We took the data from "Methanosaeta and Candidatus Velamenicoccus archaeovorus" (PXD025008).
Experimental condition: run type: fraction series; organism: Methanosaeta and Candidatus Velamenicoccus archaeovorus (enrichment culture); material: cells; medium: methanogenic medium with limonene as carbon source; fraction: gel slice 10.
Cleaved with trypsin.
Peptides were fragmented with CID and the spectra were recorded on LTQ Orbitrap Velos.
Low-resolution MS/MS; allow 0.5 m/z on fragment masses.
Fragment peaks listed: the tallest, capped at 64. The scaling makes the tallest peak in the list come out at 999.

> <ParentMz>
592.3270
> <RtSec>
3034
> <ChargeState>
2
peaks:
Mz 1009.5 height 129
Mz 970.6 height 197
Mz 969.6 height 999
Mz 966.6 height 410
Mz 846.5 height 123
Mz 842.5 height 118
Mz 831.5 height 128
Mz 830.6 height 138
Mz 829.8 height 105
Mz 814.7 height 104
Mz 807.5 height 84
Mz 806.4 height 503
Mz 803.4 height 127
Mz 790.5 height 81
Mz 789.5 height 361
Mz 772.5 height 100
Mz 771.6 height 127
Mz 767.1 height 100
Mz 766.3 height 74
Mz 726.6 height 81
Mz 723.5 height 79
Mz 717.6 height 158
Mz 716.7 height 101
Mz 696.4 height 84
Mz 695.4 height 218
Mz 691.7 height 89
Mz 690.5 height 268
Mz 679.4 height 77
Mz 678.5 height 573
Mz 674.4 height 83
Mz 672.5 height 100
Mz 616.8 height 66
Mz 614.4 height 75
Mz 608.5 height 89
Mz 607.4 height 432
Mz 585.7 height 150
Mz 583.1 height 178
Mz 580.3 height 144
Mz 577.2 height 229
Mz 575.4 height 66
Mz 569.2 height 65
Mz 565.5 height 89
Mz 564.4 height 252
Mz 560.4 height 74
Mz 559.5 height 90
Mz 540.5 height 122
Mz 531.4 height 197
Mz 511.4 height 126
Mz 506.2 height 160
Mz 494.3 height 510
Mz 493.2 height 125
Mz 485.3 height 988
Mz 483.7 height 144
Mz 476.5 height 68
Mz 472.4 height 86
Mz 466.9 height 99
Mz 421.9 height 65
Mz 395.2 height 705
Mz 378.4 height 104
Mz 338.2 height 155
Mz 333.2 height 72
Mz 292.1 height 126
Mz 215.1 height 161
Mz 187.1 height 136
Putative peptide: TLYQAIVGYR
How sure: almost certain
Mods: none
Chemical formula: C55H86N14O15
Calculated monoisotopic mass: 1182.6397 Da
Bonds covered: 8 of 9
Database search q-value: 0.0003
Precursor neutral mass: 1182.639 Da
Order not shown by the fragments: T1-L2
Peak assignments: 969.6 (y8), 485.3 (y8(2+)), 395.2 (y3), 678.5 (y6), 494.3 (y4), 806.4 (y7), 607.4 (y5), 789.5 (b7), 690.5 (b6), 577.2 (b5), 970.6 (y8 M+1), 215.1 (b2), 506.2 (b4), 338.2 (y2), 187.1 (a2), 1009.5 (b9), 771.6 (b7-H2O), 846.5 (b8), 378.4 (b3), 672.5 (b6-H2O), 608.5 (y5 M+1), 807.5 (y7 M+1), 790.5 (b7 M+1), 679.4 (y6 M+1)